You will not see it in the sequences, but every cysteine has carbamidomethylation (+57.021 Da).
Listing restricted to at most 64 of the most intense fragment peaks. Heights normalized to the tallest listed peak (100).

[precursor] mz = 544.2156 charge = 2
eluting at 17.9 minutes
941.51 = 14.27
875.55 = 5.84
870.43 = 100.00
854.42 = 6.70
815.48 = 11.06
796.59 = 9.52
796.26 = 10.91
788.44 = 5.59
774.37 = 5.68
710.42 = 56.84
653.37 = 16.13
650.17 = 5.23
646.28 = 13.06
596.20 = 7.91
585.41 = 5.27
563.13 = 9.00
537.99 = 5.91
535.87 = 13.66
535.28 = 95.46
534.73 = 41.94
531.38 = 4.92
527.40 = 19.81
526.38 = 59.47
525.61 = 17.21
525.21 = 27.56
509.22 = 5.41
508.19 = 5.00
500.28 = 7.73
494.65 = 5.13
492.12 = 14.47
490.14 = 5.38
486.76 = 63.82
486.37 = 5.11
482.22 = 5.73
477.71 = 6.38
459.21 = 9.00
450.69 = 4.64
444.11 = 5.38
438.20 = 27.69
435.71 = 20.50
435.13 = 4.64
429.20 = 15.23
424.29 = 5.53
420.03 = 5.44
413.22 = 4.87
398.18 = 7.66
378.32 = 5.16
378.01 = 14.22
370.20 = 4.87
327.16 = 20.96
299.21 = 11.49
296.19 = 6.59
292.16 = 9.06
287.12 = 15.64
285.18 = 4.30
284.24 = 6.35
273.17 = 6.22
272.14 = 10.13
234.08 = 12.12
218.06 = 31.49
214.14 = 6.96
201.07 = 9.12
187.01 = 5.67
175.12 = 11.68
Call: GCCGGASGFSK
Chance of being right: 0.99
Alternative assignments: nothing close
Formula: C42H66N14O16S2; Monoisotopic mass: 1086.4223 Da; Error: -5.2 ppm; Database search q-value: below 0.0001; Species: Prymnesium parvum; Measured neutral mass: 1086.417 Da; Residues whose order the peaks leave open: G1-C2, G8-F9
Fragment ions: 870.43 y9, 535.28 precursor-H2O++, 710.42 y8, 218.06 b2, 438.20 y4, 525.21 y5, 327.16 y7++, 435.71 y9++, 653.37 y7, 492.12 b5, 941.51 b10, 378.01 b3, 234.08 y2, 563.13 b6, 596.20 y6, 854.42 b9, 650.17 b7, 508.19 y5-NH3, 435.13 b4

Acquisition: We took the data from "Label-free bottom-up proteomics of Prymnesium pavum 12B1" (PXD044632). The sample originates from Prymnesium parvum. Proteins were digested with trypsin. The fragmentation method was CID, and the measurements were made on Orbitrap Fusion. Fragments were measured at unit resolution, so match them within 0.5 m/z.